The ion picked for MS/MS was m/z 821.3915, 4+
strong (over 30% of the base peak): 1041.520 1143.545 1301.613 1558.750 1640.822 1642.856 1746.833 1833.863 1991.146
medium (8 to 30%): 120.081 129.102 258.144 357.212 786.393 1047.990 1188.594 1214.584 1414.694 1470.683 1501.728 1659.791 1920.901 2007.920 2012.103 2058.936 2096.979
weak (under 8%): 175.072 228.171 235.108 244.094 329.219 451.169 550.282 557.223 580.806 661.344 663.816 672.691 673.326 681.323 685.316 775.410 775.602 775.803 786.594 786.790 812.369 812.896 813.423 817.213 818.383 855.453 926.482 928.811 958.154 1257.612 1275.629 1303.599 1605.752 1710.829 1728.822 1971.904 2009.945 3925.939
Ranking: {"SGLVKPGSEADFSSSSSTGSISAPEVHMSTAGSK": 0.99}
Mods: none
Formula: C136H220N38O54S
Precursor mass error: +0.3 ppm
Backbone bonds with an ion: 20 of 33
Source protein: Syntabulin (SYBU, Q9NX95)
Residues: 137-170
Protein's organism: Homo sapiens
Order not shown by the fragments: S1-L3, K5-E9, P24-V26, S29-K34
Interpreted peaks: imm F at 120.08, y1-18 at 129.10, internal SS at 175.07, internal VK at 228.17, internal FS at 235.11, b3 at 258.14, a4 at 329.22, b4 at 357.21, y6 at 550.28, internal PGSEAD at 557.22, b14-17^2 at 673.33, y7 at 681.32, b17^2 at 812.37, y8 at 818.38, b9 at 855.45, b10 at 926.48, b11 at 1041.52, y22^2 at 1047.99, y11 at 1143.55, b12 at 1188.59, y12 at 1214.58, b13-18 at 1257.61, b13 at 1275.63, y13 at 1301.61, y14 at 1414.69, y15 at 1501.73, y16 at 1558.75, b17-18 at 1605.75, y17 at 1659.79, y18-18 at 1728.82, y18 at 1746.83, y19 at 1833.86, y20 at 1920.90, y21 at 2007.92

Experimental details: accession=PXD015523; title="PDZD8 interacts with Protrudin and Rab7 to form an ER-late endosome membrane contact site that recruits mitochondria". Organism(s): Homo sapiens. Recorded for this sample: strain: HCT116; material: cells; treatment: DSP crosslinking; extract: immunoprecipitation, on-bead tryptic digest. Cleaved with trypsin. Spectra from Q Exactive Plus. Peaks come from MaxQuant's processed lists, in which most multiply charged fragments are given as 1+.